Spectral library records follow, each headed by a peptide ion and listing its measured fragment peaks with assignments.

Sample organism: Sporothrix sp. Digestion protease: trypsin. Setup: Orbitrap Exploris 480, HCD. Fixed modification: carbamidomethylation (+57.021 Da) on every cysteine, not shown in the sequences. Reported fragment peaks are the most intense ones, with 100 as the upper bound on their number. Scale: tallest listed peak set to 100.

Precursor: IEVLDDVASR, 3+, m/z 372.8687
<peaks>
187.108; 100
676.326; 57
199.180; 45
432.256; 38 = y4
547.285; 26 = y5
445.715; 24
890.421; 24
215.102; 18
229.118; 17
775.391; 16 = y7
388.201; 15 = y7^2
304.163; 12
201.123; 12
658.311; 10
356.070; 10
548.216; 10
338.668; 9
329.662; 8
357.069; 8
286.010; 7
303.214; 6
175.120; 6 = y1
762.328; 5
419.189; 5
502.258; 5 = y9^2
345.188; 5
142.087; 4
647.306; 4
227.175; 4
355.073; 4
129.103; 4
287.006; 4
169.098; 4
274.145; 3 = y5^2
530.226; 3
207.627; 3 = y4-H2O^2
183.114; 3
342.206; 3 = b3
393.196; 3
744.325; 3
873.409; 3
216.633; 2 = y4^2
344.144; 2 = int LDD
476.238; 2
127.087; 2
130.087; 2
306.366; 2
226.519; 2
187.089; 2
</peaks>
P(correct): 0.95

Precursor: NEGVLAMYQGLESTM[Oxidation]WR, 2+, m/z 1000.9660
<peaks>
301.115; 100 = b3
244.093; 92 = b2
175.119; 55 = y1
400.182; 51 = b4
1286.583; 50 = y10
471.220; 48
995.462; 44 = y8
1222.591; 43 = y10-CH4SO
1424.668; 42 = y12-CH4SO
372.142; 40
1353.627; 40 = y11-CH4SO
120.081; 37
1488.669; 36 = y12
1537.758; 36 = y13-CH4SO
1417.631; 36 = y11
1123.521; 34 = y9
370.171; 33
931.465; 31 = y8-CH4SO
129.102; 30
136.076; 29 = Y immonium
618.288; 28
984.504; 26
352.162; 26
1601.741; 26 = y13
570.289; 26
720.356; 25
1059.524; 24 = y9-CH4SO
301.152; 23
567.277; 22 = b6-NH3
983.513; 22
696.311; 18 = y5
888.448; 18
825.358; 18 = y6
699.326; 18
476.209; 17
517.240; 16
594.341; 16
458.194; 15
229.155; 15
216.098; 15 = a2
230.114; 14
698.318; 14 = b7-NH3
973.538; 14
282.181; 14
169.097; 14
527.284; 13
183.149; 13
372.196; 13
1230.592; 13
249.124; 13
982.523; 13
388.184; 12
159.092; 12 = W immonium
244.166; 12
623.282; 12
378.170; 12
211.144; 12
938.470; 12
228.134; 12
138.055; 11
226.082; 11 = b2-H2O
383.157; 11 = b4-NH3
584.311; 11 = b6
539.280; 11
1255.071; 11
752.318; 11
600.272; 11
632.310; 11
607.276; 11
1106.491; 11 = y9-NH3
213.160; 11
702.340; 11
244.129; 11
318.143; 10
575.283; 10
1067.552; 10
761.357; 10 = y6-CH4SO
147.113; 10
958.499; 10
185.165; 10
513.269; 10 = b5
215.140; 10
226.120; 10
270.182; 10 = int GVL
937.483; 10
605.282; 10
277.119; 9
155.082; 9
772.396; 9
428.215; 9 = int QGLE
494.225; 9
997.480; 9
286.141; 9 = int EGV
227.103; 9
201.087; 9
454.197; 9
336.157; 9
201.124; 9
283.141; 9
361.197; 8 = y2
</peaks>
P(correct): 0.99

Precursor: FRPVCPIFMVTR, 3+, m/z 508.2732
<peaks>
452.217; 100
136.076; 86
120.081; 74 = F immonium
653.348; 53 = y5
272.171; 51
201.124; 42
173.129; 40
183.149; 39
175.119; 34 = y1
129.102; 33
660.330; 29 = b5
602.393; 27
715.472; 26
408.701; 22
159.092; 20
147.113; 20
282.181; 19
226.119; 17
605.310; 17
185.164; 17
133.043; 16 = C(cam) immonium
207.112; 16
814.554; 16
244.129; 15
901.578; 15
499.757; 15
569.321; 15
229.155; 15
131.082; 14
211.144; 14
443.210; 14
731.408; 14
493.751; 13
330.667; 13 = b5^2
816.397; 13
326.208; 13
506.274; 12 = y4
292.130; 11
365.207; 11
500.295; 11 = b4
413.731; 11
169.134; 11
197.129; 11
632.331; 11 = a5
500.248; 11
844.495; 11
215.140; 10
394.686; 10
531.349; 10
130.087; 9
403.690; 9
418.267; 9
183.113; 9
316.671; 9
613.368; 9
688.416; 9
213.160; 9
213.124; 9
815.541; 8
268.166; 8
185.129; 8
437.210; 8
187.108; 8
195.112; 8
218.150; 7
491.276; 7
229.119; 7
589.343; 7
375.232; 7 = y3
289.617; 7
621.373; 7
870.466; 7 = b7
130.065; 7
212.104; 7
244.163; 7
171.113; 7
277.121; 7
817.382; 7
199.108; 6
902.565; 6
245.129; 6 = y4-NH3^2
845.483; 6 = y7-H2O
159.112; 6
157.134; 6
276.161; 6
169.098; 6
259.140; 6 = y2-NH3
402.196; 6
178.054; 6
163.086; 6
766.438; 6 = y6
367.238; 6
159.077; 6
391.242; 6
226.484; 6
863.478; 6 = y7
258.144; 6
143.118; 6
181.096; 6
246.181; 6
</peaks>
P(correct): 0.99

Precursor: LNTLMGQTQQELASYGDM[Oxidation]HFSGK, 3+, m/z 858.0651
<peaks>
341.182; 100
244.129; 58
684.347; 34
228.134; 25 = b2
230.114; 25
120.081; 22 = F immonium
474.209; 20
329.184; 20 = b3
136.076; 19 = Y immonium
613.320; 17
215.140; 17
1373.673; 17
428.213; 16
129.102; 15 = y1-H2O
500.235; 15
840.423; 15
311.173; 14 = b3-H2O
332.162; 13
1138.513; 12
1144.475; 12 = y10
147.113; 11 = y1
201.125; 11
1030.516; 10
1215.527; 10 = y11
175.119; 10
689.333; 10
1151.527; 9
542.260; 9
169.133; 9
1073.539; 9
1226.622; 9
147.077; 9
183.114; 9
1374.694; 9
401.169; 9
894.392; 9 = y8
229.156; 9
387.191; 9
656.354; 9
1057.469; 9 = y19-NH3^2
839.426; 8
973.490; 8
183.150; 8
1329.663; 8
1258.657; 8
1145.499; 8
1137.548; 7
1328.630; 7
1029.527; 7
575.295; 7 = y5
1086.579; 7
187.145; 7
226.119; 7
323.173; 7
256.094; 7
531.284; 7
1080.511; 7
173.129; 7
848.888; 7
1079.577; 7
527.282; 7
216.099; 7
488.252; 6
1225.609; 6
830.395; 6
852.492; 6
213.161; 6
211.109; 6 = b2-NH3
438.236; 6 = y4
169.098; 6
185.166; 6
657.344; 6
571.273; 6
1345.690; 6
217.138; 6
1031.543; 6
226.505; 6
1372.704; 6
661.339; 5
291.169; 5 = y3
212.104; 5
213.125; 5
1139.553; 5
440.252; 5
865.427; 5
1309.674; 5
195.114; 5
1075.531; 5
197.129; 5
1000.465; 5
612.311; 5 = b6-H2O
458.226; 5
752.372; 5
213.087; 5
627.340; 5
999.494; 5
186.125; 5 = y2-H2O
211.145; 5
1065.972; 5 = y19^2
722.336; 5 = y6
</peaks>
P(correct): 0.99